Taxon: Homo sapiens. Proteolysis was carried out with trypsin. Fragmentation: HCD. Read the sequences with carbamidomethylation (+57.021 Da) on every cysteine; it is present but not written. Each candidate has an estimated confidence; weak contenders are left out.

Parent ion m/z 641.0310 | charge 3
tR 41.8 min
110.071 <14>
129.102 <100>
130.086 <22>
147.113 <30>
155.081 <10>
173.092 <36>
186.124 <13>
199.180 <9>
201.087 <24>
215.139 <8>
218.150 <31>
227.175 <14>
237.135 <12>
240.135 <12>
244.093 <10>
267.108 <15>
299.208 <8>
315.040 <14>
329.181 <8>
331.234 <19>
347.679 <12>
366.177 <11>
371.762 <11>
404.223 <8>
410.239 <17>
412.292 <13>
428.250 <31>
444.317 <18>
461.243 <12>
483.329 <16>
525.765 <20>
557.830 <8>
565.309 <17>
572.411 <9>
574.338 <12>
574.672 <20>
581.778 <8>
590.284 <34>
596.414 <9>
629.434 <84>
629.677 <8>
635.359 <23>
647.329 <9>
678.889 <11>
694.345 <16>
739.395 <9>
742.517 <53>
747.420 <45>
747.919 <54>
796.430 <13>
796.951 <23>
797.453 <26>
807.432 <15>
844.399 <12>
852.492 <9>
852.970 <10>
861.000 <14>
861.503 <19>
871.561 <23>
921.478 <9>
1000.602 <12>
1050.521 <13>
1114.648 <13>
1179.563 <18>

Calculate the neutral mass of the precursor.
Using (m/z − 1.00728) × 3, the mass is 1920.071 Da.

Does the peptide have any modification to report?
No reportable modification.

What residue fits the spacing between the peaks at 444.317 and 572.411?
The spacing of 128.094 matches lysine (K), whose residue mass is 128.095.

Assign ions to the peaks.
y1-H2O+ at 129.102 | y6+ at 629.434 | y13++ iso1 at 747.919 | y7+ at 742.517 | y13++ at 747.420 | a2+ at 173.092 | b10++ at 590.284 | b4+ at 428.250 | y2+ at 218.150 | y1+ at 147.113 | y14++ iso1 at 797.453 | b2+ at 201.087 | y8+ at 871.561 | y14++ at 796.951 | precursor-NH3+++ at 635.359 | y1-NH3+ at 130.086 | y15+++ iso1 at 574.672 | b9++ at 525.765 | y3+ at 331.234 | y15++ iso1 at 861.503 | b10+ at 1179.563 | y4+ at 444.317 | b4-H2O+ at 410.239 | b5+ at 565.309 | b6+ at 694.345 | int HE at 267.108 | b7+ at 807.432 | y15++ at 861.000 | int LL at 227.175 | imm H at 110.071 | int IGKL at 412.292 | y10+ at 1114.648 | int GK at 186.124 | b9+ at 1050.521 | y15+++ at 574.338 | b8++ at 461.243 | y9+ at 1000.602 | b6++ at 347.679 | int VH at 237.135 | y12++ at 678.889 | y7++ at 371.762 | int VHE at 366.177 | int NE at 244.093 | int LL-CO at 199.180 | y5+ at 572.411 | y15-NH3++ at 852.492 | b8+ at 921.478 | int IGK at 299.208 | b3+ at 329.181 | b7++ at 404.223 | y10++ at 557.830

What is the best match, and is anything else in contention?
AEKVHELNEEIGKLLAK (firm)